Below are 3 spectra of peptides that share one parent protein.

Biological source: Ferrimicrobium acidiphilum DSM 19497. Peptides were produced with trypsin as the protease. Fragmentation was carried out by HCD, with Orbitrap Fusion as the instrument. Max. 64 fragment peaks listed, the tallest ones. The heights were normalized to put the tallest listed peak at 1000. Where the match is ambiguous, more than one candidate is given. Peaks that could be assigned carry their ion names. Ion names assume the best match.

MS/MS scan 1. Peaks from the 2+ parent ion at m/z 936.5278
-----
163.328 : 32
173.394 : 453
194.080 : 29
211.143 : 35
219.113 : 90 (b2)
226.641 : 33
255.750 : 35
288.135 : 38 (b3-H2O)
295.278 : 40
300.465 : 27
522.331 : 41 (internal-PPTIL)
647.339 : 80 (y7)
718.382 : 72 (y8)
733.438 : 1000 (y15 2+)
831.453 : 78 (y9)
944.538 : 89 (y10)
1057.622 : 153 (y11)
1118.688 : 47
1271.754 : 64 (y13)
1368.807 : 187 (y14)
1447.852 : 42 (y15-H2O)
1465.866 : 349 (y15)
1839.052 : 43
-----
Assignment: FASTPPTILLLAGLQ(+0.98)GSGK
How sure: fairly high

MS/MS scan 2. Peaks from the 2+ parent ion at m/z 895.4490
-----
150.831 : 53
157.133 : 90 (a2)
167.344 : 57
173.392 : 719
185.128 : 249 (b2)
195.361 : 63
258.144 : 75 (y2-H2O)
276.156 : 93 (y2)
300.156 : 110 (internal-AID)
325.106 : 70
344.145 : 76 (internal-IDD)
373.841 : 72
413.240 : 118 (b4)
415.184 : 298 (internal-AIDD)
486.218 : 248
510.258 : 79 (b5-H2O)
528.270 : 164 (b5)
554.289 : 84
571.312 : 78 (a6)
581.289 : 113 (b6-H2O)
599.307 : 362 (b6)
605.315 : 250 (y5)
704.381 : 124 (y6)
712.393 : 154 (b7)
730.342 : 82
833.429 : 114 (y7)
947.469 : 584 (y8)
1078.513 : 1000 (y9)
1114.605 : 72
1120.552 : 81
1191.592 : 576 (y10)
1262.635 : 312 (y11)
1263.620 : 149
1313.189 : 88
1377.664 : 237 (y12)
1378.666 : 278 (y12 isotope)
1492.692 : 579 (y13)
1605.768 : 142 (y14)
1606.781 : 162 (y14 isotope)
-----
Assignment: LAIDDALMNEVSEIQ(+0.98)K
How sure: high

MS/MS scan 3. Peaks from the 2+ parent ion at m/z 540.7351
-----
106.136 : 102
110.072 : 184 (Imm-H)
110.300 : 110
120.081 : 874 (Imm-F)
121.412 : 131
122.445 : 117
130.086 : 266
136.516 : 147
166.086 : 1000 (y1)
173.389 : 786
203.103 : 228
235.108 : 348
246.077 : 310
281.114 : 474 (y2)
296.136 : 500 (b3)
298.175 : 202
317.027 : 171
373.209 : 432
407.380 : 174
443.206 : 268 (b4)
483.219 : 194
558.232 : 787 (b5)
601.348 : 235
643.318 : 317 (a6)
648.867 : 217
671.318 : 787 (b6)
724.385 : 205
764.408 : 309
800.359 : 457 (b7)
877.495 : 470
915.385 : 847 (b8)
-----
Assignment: TGHFDLEDF
How sure: high

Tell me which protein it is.
Signal recognition particle protein (ffh, A0A0D8FVN2).

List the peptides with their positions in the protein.
FASTPPTILLLAGLQGSGK (95-113), LAIDDALMNEVSEIQK (192-207), TGHFDLEDF (322-330).

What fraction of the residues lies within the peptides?
44/444 residues (10%).